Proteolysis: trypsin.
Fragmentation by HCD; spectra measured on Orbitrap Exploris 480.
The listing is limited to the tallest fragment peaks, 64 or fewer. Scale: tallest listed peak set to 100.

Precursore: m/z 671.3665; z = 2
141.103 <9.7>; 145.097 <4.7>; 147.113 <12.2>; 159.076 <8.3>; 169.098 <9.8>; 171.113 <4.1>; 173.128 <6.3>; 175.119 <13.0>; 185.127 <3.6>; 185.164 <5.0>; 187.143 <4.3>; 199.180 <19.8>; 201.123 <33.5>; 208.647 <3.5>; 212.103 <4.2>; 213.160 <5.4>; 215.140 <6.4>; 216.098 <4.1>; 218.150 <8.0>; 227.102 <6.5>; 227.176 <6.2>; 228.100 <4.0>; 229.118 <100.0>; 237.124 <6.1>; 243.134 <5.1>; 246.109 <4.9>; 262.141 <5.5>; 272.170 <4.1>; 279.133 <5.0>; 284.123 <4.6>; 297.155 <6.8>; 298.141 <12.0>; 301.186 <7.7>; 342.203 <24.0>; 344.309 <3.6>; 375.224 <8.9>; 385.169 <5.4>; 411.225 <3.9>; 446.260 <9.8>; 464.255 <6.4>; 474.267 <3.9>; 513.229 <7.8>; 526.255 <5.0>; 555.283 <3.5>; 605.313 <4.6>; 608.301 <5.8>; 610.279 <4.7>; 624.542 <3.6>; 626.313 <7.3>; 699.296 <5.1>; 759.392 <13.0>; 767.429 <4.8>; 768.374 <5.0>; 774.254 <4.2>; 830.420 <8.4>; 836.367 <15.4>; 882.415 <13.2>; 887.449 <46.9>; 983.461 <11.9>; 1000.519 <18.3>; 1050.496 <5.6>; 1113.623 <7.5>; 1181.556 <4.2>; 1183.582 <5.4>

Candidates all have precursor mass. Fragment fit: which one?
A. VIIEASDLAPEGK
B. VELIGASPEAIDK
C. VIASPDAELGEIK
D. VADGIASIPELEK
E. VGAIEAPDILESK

Candidate B. The counts of b and y ions that match are 3 for A, 12 for B, 3 for C, 2 for D and 1 for E.

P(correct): 0.99
Explained peaks: 147.11: y1 | 159.08: internal-AS | 171.11: internal-IG | 185.13: internal-AI | 199.18: internal-LI-CO | 201.12: a2 | 215.14: internal-EL-CO | 216.10: internal-GAS | 227.10: internal-PE | 227.18: internal-LI | 229.12: b2 | 243.13: internal-EL | 262.14: y2 | 298.14: internal-PEA | 342.20: b3 | 375.22: y3 | 385.17: internal-ASPE | 411.23: internal-PEAI | 446.26: y4 | 526.26: internal-PEAID | 759.39: y7 | 767.43: b8 | 830.42: y8 | 887.45: y9 | 1000.52: y10 | 1113.62: y11